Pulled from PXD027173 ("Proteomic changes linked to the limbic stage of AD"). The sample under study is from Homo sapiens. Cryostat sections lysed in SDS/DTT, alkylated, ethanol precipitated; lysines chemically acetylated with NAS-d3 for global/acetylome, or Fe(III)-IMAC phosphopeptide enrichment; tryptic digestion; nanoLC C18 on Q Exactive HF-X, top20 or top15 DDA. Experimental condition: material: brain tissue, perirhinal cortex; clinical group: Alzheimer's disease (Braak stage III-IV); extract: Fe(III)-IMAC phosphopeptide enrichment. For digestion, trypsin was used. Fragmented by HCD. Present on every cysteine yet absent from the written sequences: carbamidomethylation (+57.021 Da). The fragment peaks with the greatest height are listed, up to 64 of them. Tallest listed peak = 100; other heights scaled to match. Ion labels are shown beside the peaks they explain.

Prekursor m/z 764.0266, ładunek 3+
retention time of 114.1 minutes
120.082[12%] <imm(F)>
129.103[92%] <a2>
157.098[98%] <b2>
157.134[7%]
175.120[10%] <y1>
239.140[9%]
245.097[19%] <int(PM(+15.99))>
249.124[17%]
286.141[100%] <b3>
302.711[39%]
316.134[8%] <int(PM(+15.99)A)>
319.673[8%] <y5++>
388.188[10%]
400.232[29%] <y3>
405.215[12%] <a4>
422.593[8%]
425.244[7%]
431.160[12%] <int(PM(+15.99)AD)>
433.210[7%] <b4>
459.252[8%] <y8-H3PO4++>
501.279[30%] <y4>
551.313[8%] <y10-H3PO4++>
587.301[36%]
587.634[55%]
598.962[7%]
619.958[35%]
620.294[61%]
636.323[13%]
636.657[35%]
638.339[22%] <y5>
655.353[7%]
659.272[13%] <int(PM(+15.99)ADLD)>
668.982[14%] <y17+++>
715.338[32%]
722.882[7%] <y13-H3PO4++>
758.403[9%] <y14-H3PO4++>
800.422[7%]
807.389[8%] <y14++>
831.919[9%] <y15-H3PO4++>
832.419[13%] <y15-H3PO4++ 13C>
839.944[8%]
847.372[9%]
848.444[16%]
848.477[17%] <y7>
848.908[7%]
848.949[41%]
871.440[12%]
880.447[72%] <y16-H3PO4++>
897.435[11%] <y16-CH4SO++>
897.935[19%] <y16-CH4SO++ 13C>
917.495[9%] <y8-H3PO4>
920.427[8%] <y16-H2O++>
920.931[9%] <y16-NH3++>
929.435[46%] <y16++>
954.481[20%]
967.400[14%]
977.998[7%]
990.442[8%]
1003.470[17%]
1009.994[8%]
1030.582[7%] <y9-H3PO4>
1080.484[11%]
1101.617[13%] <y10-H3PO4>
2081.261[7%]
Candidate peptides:
1. GVEFPM(+15.99)ADLDALS(+79.97)PIHTPQR 0.99
PTMs: oxidation on M6 and phosphorylation on S13
Formula: C97H153N26O34PS
Precursor mass error: +3.4 ppm
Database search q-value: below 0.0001
Protein match: TOM1-like protein 2 (TOM1L2, Q6ZVM7)
Organism: Homo sapiens
Measured neutral mass: 2289.058 Da
Order taken from the database: G1-V2, P5-M6, A7-S13, P14-I15, P18-Q19